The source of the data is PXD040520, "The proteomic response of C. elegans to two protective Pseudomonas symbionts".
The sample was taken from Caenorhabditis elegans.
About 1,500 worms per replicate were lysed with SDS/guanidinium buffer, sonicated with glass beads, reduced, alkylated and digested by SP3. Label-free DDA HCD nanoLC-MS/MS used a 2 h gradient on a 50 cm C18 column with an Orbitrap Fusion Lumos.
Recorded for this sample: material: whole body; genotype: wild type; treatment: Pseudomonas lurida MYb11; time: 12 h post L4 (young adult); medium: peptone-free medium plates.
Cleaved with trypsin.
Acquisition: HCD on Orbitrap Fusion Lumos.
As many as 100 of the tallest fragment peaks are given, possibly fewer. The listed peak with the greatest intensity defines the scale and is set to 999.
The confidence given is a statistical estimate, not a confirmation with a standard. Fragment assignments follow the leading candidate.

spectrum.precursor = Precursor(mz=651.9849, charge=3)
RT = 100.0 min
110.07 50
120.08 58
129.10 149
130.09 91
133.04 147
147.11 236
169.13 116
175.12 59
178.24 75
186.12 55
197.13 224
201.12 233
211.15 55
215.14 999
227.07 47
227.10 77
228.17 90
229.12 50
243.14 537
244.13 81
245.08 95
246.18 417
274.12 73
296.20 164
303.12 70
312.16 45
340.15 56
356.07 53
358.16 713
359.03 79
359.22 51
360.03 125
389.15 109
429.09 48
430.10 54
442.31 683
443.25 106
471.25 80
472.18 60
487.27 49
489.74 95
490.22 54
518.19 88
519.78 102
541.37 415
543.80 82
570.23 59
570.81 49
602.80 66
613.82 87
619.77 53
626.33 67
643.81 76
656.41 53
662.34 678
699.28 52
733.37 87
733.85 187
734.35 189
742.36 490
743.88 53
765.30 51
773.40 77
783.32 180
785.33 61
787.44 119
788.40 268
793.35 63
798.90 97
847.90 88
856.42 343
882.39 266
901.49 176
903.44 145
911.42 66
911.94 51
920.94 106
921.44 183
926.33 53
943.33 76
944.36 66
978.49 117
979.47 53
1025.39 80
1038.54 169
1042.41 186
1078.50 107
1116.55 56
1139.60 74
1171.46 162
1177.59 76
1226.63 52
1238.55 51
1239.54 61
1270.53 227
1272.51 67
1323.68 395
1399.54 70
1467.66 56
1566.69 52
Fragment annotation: 147.11 [y1 +K], 246.18 [y2 +V], 442.31 [y4 +PV], 541.37 [y5 +V], 656.41 [y6 +D], 787.44 [y7 +M], 901.49 [y8 +N], 1038.54 [y9 +H], 519.78 [y9^2], 1139.60 [y10 +T], 1226.63 [y11 +S], 613.82 [y11^2], 1323.68 [y12 +P], 662.34 [y12^2], 742.36 [y13^2 +C[+57.0215]], 798.90 [y14^2 +I], 856.42 [y15^2 +D], 920.94 [y16^2 +E], 243.14 [b2 +LE], 358.16 [b3 +D], 471.25 [b4 +I], 129.10 [y1-18], 130.09 [y1-17], 228.17 [y2-18], 733.85 [y13-17^2], 847.90 [y15-17^2], 340.15 [b3-18], 215.14 [a2], 443.25 [a4], 169.13 [int VP-28], 197.13 [int VP], 201.12 [int DI-28], 227.07 [int ED-18], 229.12 [int DI], 245.08 [int ED], 274.12 [int IC[+57.0215]], 296.20 [int VPV], 312.16 [int DVP], 389.15 [int DIC[+57.0215]], 518.19 [int EDIC[+57.0215]], 110.07 [Imm-H], 133.04 [Imm-C(cam)], 734.35 [y13-17^2 13C], 921.44 [y16^2 13C]
Assignment: LEDIC[+57.0215]PSTHNMDVPVVK (0.99)
Modified residues: carbamidomethylation on C5
Elemental formula: C83H136N22O28S2
Share of listed intensity explained: 67%
Bond coverage: 15 of 16
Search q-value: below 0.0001